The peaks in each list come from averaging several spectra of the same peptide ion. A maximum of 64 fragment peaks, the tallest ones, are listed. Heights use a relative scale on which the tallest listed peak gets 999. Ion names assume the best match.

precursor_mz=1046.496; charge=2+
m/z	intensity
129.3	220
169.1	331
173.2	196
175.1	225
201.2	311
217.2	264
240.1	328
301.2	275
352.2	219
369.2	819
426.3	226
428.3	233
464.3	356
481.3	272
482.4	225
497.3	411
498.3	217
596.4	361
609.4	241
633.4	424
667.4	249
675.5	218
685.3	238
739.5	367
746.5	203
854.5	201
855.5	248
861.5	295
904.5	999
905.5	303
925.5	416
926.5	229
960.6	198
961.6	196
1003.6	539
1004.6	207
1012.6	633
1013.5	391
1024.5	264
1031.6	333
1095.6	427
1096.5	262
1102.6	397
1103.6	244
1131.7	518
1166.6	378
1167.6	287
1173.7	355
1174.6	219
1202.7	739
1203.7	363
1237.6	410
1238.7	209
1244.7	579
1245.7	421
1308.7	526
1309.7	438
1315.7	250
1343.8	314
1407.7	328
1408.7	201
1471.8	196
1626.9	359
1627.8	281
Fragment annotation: 301.2 = y3; 464.3 = y4; 739.5 = y6; 854.5 = y7; 925.5 = y8; 1024.5 = y9; 1095.6 = y10; 1166.6 = y11; 1237.6 = y12; 1308.7 = y13; 1407.7 = y14; 428.3 = b5; 685.3 = b8; 855.5 = b10; 926.5 = b11; 667.4 = b8-H2O; 1096.5 = y10 M+1; 1309.7 = y13 M+1; 1408.7 = y14 M+1
Shortlist:
- GMPAAEGAVAAAAVADQM[+15.9949]YGPK 0.99
Modified residues: oxidation on M18
Formula: C89H142N24O30S2
Calculated mass: 2090.9765 Da
Explained intensity: 28%

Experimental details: The sample was sourced from Zea mays. Fragmentation method: HCD. The fragment scans are low resolution (about ±0.5 m/z).